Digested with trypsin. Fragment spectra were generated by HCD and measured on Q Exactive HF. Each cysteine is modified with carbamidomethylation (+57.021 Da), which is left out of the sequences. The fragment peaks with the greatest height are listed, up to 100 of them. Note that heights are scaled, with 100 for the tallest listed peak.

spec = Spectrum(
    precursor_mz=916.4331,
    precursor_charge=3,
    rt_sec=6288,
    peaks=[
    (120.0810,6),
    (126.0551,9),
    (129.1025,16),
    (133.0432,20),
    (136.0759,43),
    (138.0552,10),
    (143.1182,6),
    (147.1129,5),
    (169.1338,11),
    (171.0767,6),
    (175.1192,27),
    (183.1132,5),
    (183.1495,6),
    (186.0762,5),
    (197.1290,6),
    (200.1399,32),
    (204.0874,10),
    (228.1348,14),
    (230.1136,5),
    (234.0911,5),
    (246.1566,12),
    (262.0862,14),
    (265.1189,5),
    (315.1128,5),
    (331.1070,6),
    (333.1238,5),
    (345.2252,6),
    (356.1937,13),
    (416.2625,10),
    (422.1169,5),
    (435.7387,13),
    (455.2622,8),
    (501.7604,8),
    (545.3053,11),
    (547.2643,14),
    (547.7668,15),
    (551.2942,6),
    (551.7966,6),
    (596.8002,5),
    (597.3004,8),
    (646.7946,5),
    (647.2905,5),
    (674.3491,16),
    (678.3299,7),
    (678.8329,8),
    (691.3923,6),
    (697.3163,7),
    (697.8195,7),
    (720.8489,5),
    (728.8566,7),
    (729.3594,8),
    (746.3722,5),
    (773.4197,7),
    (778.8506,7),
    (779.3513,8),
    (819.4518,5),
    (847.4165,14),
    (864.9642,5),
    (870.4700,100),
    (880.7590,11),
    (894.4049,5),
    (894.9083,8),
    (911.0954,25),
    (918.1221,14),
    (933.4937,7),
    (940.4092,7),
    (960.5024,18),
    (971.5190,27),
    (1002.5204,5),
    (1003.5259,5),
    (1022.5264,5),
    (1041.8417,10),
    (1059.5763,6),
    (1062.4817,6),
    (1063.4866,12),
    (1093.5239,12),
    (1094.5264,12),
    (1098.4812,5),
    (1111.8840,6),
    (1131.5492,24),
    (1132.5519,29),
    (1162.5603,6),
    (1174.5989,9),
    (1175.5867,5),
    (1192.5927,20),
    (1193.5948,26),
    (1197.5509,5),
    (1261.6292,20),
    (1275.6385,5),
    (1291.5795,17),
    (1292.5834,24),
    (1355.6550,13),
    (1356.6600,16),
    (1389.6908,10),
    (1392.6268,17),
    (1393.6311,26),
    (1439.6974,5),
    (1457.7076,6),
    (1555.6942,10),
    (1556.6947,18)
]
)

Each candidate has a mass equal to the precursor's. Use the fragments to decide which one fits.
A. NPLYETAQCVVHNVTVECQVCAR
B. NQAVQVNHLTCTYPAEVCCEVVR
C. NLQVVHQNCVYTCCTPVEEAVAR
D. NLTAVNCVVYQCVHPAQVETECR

C, sequence NLQVVHQNCVYTCCTPVEEAVAR.

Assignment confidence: very high, 99%
Peak annotations: imm C(cam) (133.04), imm Y (136.08), PV-CO internal (169.13), y(1) (175.12), PV internal (197.13), a(2) (200.14), b(2) (228.13), TC-CO internal (234.09), y(2) (246.16), TC internal (262.09), YT internal (265.12), y(3) (345.23), b(3) (356.19), y(4) (416.26), TCC internal (422.12), y(8)++ (435.74), b(4) (455.26), y(5) (545.31), b(9)++ (547.26), b(9)++ isotope (547.77), b(10)++ (596.80), y(6) (674.35), b(11)++ (678.33), b(11)++ isotope (678.83), b(6) (691.39), b(12)++ (728.86), b(12)++ isotope (729.36), y(7) (773.42), b(7) (819.45), y(8) (870.47), b(8) (933.49), y(9) (971.52), b(9) (1093.52), b(9) isotope (1094.53), y(10) (1131.55), y(10) isotope (1132.55), b(10) (1192.59), b(10) isotope (1193.59), y(11) (1291.58), y(11) isotope (1292.58), b(11) (1355.66), b(11) isotope (1356.66), y(12) (1392.63), y(12) isotope (1393.63), y(13) (1555.69), y(13) isotope (1556.69)